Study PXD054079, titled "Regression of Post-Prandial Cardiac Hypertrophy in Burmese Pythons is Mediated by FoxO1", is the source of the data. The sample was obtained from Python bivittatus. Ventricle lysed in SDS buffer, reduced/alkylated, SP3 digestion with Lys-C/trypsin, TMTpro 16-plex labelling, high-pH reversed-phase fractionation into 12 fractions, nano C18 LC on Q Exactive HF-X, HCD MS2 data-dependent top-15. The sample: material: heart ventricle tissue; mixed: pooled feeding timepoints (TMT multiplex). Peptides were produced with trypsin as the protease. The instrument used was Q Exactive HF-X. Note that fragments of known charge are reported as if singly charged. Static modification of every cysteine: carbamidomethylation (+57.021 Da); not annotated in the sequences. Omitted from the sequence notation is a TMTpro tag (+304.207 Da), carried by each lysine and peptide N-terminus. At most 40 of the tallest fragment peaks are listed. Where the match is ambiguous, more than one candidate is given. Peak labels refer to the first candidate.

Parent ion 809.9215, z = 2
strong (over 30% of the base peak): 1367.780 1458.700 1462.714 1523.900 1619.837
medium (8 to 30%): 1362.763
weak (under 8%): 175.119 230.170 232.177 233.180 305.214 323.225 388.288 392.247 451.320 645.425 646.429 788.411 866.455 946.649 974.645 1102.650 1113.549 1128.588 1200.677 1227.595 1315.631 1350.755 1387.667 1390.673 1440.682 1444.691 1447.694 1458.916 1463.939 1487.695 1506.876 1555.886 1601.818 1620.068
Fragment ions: 175.119 y1 +R, 1113.549 y10, 1227.595 y11 +N, 392.247 b1 +S, 866.455 b6, 1128.588 b8 +VY, 305.214 intact tag
Interpretation: SNTTASVYQSTR
P(correct): 90%
Alternatives: n/a
Calculated monoisotopic mass: 1617.8283 Da; Bond coverage: 5 of 11; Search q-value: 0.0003; Measured neutral mass: 1617.828 Da; Order taken from the database: T3-S6, V7-Y8, Q9-T11